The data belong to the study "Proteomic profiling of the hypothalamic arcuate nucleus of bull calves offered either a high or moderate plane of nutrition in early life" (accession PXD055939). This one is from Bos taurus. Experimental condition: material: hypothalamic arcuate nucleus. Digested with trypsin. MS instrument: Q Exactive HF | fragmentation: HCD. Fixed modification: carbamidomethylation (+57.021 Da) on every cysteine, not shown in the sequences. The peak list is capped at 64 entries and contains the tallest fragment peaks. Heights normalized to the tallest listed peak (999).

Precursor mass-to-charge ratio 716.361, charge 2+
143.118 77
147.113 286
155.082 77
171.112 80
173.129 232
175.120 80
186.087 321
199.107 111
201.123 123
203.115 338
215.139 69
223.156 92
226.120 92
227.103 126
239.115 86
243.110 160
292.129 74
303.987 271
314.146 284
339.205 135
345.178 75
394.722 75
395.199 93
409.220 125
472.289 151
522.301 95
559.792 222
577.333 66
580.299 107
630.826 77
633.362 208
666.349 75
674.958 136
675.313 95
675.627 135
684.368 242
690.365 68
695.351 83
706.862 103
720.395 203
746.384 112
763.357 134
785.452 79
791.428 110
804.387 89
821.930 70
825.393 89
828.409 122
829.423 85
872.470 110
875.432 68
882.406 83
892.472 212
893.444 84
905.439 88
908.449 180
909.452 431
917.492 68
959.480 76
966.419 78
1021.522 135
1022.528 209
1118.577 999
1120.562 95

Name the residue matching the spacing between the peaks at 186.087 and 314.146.
Gap 128.059: glutamine (Q), residue mass 128.059.

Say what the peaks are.
- 147.11: y1+ +K
- 633.36: y5+
- 720.40: y6+ +S
- 791.43: y7+ +A
- 892.47: y8+ +T
- 1021.52: y9+ +E
- 1118.58: y10+ +P
- 559.79: y10++
- 186.09: b3+ +AGG
- 314.15: b4+ +Q
- 243.11: int. GGQ

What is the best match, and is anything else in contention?
AGGQPETASPELFK
Chance of being right: 0.99

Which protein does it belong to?
Nuclear mitotic apparatus protein 1 (NUMA1, A0ABI0P0E9), residues 925 to 938.

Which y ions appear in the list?
y1, y5, y6, y7, y8, y9 and y10.

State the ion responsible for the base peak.
m/z 1118.577 is assigned as y10+, that is, the last 10 residues (PETASPELFK), charge 1+.

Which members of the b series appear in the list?
b3 and b4.